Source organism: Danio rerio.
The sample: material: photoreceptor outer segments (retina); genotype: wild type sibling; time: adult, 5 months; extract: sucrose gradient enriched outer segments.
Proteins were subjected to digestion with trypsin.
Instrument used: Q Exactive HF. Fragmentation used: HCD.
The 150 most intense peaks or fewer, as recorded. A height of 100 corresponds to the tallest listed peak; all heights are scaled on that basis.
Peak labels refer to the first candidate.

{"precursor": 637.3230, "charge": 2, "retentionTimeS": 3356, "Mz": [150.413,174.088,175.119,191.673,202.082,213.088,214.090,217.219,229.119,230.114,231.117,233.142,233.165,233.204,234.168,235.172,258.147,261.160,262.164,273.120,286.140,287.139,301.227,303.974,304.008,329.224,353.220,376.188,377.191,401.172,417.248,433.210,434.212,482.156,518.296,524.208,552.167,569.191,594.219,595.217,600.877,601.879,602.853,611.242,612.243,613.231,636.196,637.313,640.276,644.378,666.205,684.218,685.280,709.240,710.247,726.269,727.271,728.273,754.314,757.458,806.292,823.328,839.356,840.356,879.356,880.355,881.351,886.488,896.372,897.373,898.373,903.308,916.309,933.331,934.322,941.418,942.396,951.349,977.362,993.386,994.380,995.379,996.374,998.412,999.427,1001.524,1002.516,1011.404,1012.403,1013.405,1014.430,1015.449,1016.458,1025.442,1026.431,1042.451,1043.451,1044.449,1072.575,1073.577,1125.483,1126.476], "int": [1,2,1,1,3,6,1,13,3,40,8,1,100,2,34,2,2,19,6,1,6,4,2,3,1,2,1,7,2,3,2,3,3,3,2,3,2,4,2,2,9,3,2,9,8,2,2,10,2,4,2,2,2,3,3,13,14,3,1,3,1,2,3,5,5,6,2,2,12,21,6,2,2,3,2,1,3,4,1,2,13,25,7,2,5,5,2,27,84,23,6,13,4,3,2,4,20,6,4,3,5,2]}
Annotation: 175.119 is y1 +R; 417.248 is y3 +IE; 644.378 is y5 +NL; 757.458 is y6 +I; 886.488 is y7 +E; 1001.524 is y8 +D; 1072.575 is y9 +A; 202.082 is b2 +NS; 273.120 is b3 +A; 287.139 is y2-NH3; 174.088 is a2; 1073.577 is y9 M+1
Top hit: NSADEINLIER, fairly high
Mods: none
Molecular formula: C52H88N16O21
Monoisotopic mass: 1272.6310 Da
Intensity explained: 5%
Species: Danio rerio
Observed mass: 1272.631 Da